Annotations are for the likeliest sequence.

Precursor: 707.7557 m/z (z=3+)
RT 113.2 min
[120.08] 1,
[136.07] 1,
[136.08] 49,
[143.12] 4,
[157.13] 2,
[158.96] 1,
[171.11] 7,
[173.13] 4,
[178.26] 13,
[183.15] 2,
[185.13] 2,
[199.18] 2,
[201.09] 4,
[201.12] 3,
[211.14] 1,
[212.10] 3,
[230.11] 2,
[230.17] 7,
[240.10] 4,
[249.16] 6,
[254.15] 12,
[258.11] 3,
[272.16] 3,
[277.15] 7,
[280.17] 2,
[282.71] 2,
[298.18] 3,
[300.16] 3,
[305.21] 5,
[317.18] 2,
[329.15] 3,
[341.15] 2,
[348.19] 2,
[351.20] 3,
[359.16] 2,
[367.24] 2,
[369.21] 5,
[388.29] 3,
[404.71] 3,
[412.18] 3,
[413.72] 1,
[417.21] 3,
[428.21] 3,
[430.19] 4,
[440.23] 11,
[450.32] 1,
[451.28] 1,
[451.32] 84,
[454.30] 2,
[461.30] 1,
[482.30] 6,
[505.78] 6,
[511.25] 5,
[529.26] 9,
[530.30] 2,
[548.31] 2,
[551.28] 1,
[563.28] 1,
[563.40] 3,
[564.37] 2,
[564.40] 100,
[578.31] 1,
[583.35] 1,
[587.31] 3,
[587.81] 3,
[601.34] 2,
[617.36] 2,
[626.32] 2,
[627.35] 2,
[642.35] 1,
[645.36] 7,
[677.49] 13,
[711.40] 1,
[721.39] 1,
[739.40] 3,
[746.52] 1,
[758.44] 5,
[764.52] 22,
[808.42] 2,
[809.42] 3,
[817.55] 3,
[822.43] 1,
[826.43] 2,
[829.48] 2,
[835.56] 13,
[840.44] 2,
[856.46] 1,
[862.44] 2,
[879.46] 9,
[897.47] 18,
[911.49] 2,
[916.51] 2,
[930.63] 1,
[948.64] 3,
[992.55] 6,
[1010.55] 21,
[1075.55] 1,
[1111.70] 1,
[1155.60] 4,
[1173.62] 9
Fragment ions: y1 +K(+304.21) at 451.32, y2 +I at 564.40, y2++ at 282.71, y3 +L at 677.49, y4 +S at 764.52, y5 +A at 835.56, y6 +L at 948.64, y7 +Y at 1111.70, b2 +VA at 171.11, b3 +E at 300.16, b4 +Q at 428.21, b5 +T at 529.26, b6 +P at 626.32, b7 +L at 739.40, b8 +S at 826.43, b9 +A at 897.47, b10 +L at 1010.55, b11 +Y at 1173.62, y4-H2O at 746.52, y5-H2O at 817.55, y6-H2O at 930.63, b5-H2O at 511.25, b7-H2O at 721.39, b8-H2O at 808.42, b9-H2O at 879.46, b10-H2O at 992.55, b11-H2O at 1155.60, a2 at 143.12, a3 at 272.16, a7 at 711.40, int. AL-CO at 157.13, int. LS-CO at 173.13, int. PL-CO at 183.15, int. AL at 185.13, int. AE at 201.09, int. LS at 201.12, int. PL at 211.14, int. QT-H2O at 212.10, int. QT at 230.11, int. EQ-H2O at 240.10, int. LY-CO at 249.16, int. EQ at 258.11, int. LY at 277.15, int. PLS-H2O at 280.17, int. PLS at 298.18, int. AEQ at 329.15, int. EQT-H2O at 341.15, int. ALY at 348.19, int. EQT at 359.16, int. PLSA at 369.21, int. AEQT at 430.19, int. PLSAL at 482.30, int. PLSALY at 645.36, imm Y at 136.08, whole tag at 305.21
Match: VAEQTPLSALYLASLIK(+304.21) [99%]
Molecular formula: C92[13C]7H166N20[15N]2O28
Precursor error: +1.7 ppm
Bonds covered: 15 of 16
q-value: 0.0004
Neutral mass: 2120.245 Da
Residues the ladder does not order: V1-A2

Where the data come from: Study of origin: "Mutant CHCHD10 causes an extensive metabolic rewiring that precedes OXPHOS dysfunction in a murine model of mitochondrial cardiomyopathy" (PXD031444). organism=Mus musculus. Experimental condition: material: heart. The sample was digested using trypsin. Run on Orbitrap Fusion Lumos, fragmented with HCD.